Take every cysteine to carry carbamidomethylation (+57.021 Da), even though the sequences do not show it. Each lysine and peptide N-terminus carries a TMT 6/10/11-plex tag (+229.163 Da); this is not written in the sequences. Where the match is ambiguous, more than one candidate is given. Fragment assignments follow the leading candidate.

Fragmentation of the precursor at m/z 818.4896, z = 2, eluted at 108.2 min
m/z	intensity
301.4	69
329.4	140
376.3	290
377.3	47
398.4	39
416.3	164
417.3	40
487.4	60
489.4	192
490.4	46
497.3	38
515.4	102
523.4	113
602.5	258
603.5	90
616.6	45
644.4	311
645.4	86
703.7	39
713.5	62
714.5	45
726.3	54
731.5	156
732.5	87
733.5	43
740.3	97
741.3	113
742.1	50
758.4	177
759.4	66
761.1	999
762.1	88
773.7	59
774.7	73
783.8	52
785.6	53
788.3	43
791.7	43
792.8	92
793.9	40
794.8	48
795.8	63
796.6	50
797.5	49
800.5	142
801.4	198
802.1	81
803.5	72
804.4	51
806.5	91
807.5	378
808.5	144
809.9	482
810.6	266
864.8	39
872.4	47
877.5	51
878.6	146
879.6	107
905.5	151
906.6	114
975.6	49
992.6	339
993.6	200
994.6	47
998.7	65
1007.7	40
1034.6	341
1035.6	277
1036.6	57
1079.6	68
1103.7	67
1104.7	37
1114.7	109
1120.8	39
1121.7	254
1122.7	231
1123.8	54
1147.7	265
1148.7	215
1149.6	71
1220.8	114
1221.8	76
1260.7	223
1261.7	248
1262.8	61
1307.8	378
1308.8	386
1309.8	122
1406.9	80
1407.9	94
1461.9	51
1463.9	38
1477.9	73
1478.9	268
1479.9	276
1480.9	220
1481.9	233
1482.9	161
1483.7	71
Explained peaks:
376.3 y1 +K
489.4 y2 +L
602.5 y3 +L
731.5 y4 +E
878.6 y5 +F
992.6 y6 +N
1121.7 y7 +E
1220.8 y8 +V
1307.8 y9 +S
329.4 b1 +V
416.3 b2 +S
515.4 b3 +V
644.4 b4 +E
758.4 b5 +N
905.5 b6 +F
1034.6 b7 +E
1147.7 b8 +L
1260.7 b9 +L
713.5 y4-18
975.6 y6-17
1103.7 y7-18
398.4 b2-18
497.3 b3-18
301.4 a1
487.4 a3
809.9 parent-18(2+)
377.3 y1 M+1
417.3 b2 M+1
490.4 y2 M+1
603.5 y3 M+1
645.4 b4 M+1
732.5 y4 M+1
759.4 b5 M+1
993.6 y6 M+1
1035.6 b7 M+1
1148.7 b8 M+1
1221.8 y8 M+1
1308.8 y9 M+1
Peptide: VSVENFELLK (99%)
Mods: only the fixed ones; Chemical formula: C70[13C]8H128N14[15N]2O21; Calculated monoisotopic mass: 1634.9649 Da; Precursor error: -0.2 ppm; Explained intensity: 48%; Backbone bonds with an ion: 9 of 9; Source protein: Ribosomal protein S6 kinase alpha-4 (RPS6KA4, O75676); Neutral mass: 1634.965 Da

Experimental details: organism=Homo sapiens. Sample conditions: material: GFP-trap pulldown from cultured cells; treatment: GFP-trap pull-down; method: TMT 10plex, high-pH fractionated, SPS-MS3, Proteome Discoverer result file. Protease for the digest: trypsin. The peptide ions were fragmented by CID. The fragment scans are low resolution (about ±0.5 m/z).